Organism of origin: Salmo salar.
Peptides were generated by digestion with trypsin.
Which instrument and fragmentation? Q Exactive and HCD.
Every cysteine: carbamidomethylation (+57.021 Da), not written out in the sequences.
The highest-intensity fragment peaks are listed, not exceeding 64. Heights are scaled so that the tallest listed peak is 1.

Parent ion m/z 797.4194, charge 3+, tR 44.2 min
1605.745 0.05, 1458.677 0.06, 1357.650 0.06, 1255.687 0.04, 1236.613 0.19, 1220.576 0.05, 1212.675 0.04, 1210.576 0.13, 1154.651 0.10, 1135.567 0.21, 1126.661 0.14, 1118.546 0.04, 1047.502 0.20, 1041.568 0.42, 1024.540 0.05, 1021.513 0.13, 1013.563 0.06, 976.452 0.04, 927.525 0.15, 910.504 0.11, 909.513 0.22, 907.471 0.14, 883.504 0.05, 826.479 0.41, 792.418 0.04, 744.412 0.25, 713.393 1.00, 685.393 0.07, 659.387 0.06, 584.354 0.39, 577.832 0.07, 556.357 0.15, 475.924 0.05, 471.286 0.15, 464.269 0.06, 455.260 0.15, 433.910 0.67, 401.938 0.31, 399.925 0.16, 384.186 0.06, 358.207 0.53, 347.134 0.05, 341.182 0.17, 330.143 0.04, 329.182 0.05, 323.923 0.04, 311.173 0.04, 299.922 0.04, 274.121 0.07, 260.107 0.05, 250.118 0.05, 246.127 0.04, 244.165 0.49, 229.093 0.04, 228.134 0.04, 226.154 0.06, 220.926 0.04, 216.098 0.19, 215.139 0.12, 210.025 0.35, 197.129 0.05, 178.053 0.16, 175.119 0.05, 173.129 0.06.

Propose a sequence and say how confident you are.
- RNVTIEITNLTNNYCLINPK, probability 0.99

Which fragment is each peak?
ion	m/z
internal TI-H2O	197.13
internal TI	215.14
internal TN	216.10
y2-H2O	226.15
internal NL	228.13
internal NN	229.09
y2	244.17
internal CL-CO	246.13
internal CL	274.12
internal ITN-H2O	311.17
internal ITN	329.18
internal TNN	330.14
y3-NH3	341.18
y3	358.21
b8-H2O²⁺	455.26
b8²⁺	464.27
y4	471.29
a5	556.36
b10²⁺	577.83
b5	584.35
b6	713.39
y6	744.41
b7	826.48
y7	907.47
b8-H2O	909.51
b8-NH3	910.50
b8	927.53
y8	1021.51
b9-NH3	1024.54
b9	1041.57
y9-NH3	1118.55
a10	1126.66
y9	1135.57
b10	1154.65
y10	1236.61
b11	1255.69

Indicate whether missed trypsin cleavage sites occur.
1, C-terminal to R1.

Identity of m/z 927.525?
Peak at m/z 927.525, assigned b8: the first 8 residues (RNVTIEIT), charge 1+.

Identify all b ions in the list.
b5, b6, b7, b8, b9, b10 and b11.